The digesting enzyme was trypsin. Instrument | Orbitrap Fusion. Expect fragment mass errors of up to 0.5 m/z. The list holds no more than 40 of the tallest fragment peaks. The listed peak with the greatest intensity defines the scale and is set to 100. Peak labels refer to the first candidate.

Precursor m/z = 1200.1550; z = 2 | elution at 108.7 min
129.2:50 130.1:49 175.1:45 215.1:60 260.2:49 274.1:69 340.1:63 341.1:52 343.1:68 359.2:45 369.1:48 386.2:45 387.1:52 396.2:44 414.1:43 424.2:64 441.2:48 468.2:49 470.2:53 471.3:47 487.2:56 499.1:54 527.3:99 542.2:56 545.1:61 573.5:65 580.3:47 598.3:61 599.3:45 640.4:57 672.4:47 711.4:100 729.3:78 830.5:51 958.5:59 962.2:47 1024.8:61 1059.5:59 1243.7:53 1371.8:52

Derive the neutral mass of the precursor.
Taking the proton mass 1.00728 off the m/z and then multiplying by 2 gives 2398.295 Da.

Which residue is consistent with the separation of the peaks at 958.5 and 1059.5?
Peak-to-peak difference 101.0; matches threonine (T), residue mass 101.0.

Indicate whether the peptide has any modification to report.
No, there is none to report.

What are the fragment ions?
260.2 -> y2, 672.4 -> y6, 830.5 -> y8, 958.5 -> y9, 1059.5 -> y10, 1243.7 -> y12, 1371.8 -> y14, 274.1 -> b3, 387.1 -> b4, 729.3 -> b8, 369.1 -> b4-H2O, 470.2 -> b5-H2O, 640.4 -> b7-H2O, 711.4 -> b8-H2O, 359.2 -> a4

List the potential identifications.
DGTITGLAVEAGAAITQGTVIAEIK 99%

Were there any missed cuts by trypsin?
Missed sites: 0.

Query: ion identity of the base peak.
The m/z 711.4 peak is b8-H2O, meaning the first 8 residues (DGTITGLA), charge 1+ after loss of water.